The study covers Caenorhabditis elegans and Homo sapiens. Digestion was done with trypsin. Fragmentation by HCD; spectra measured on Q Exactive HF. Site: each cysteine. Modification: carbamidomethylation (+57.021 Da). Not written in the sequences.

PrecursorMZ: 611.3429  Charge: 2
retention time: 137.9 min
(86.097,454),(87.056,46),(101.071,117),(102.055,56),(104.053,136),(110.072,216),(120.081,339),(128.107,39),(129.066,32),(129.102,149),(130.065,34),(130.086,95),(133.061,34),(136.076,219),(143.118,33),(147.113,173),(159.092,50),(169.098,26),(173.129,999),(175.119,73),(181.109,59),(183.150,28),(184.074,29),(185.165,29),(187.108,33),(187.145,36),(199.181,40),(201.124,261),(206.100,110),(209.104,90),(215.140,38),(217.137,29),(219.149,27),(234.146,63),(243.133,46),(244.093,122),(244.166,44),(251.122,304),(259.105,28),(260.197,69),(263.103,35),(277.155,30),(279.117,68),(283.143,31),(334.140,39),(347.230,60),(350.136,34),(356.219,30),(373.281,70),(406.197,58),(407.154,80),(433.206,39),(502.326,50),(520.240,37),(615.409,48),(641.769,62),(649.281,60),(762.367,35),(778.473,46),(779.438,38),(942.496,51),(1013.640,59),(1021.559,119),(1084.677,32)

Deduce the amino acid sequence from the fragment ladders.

Neutral precursor mass: 1220.671 Da, from m/z 611.3429 at charge 2+.

y series | from C-terminus | start H2O + H+ (19.018):
y1 147.113: +128.095 = K
y2 260.197: +113.084 = L/I
y3 373.281: +113.084 = L/I
y4 502.326: +129.045 = E
y5 615.409: +113.083 = L/I
y6 778.473: +163.064 = Y
y8 1021.559: +243.086 = a gap consistent with D + Q, or E + N, or G + W
Remaining mass between the last y ion and MH+: 200.12 = a gap consistent with L/I + S, or T + V

These steps get as far as {200.12}{243.086}YLELLK, leaving the gaps open. Leu and Ile weigh the same, so both are written L.

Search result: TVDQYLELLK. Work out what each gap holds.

The gap of 200.12 is TV, calculated 200.116.
The gap of 243.086 is DQ, calculated 243.086.
Whole peptide: calculated 1220.665 Da, measured 1220.671.

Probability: 99%
Identified fragments: a2 at 173.129; immonium L/I at 86.097; b2 at 201.124; immonium Y at 136.076; y1 at 147.113; y1-H2O at 129.102; internal DQ at 244.093; y8 at 1021.559; immonium Q at 101.071; y1-NH3 at 130.086; internal DQY at 407.154; y3 at 373.281; y2 at 260.197; internal YLE at 406.197; immonium E at 102.055; y4 at 502.326; y5 at 615.409; y6 at 778.473; internal LE at 243.133; internal LE-CO at 215.140; internal DQYL at 520.240; internal LEL at 356.219; internal YL at 277.155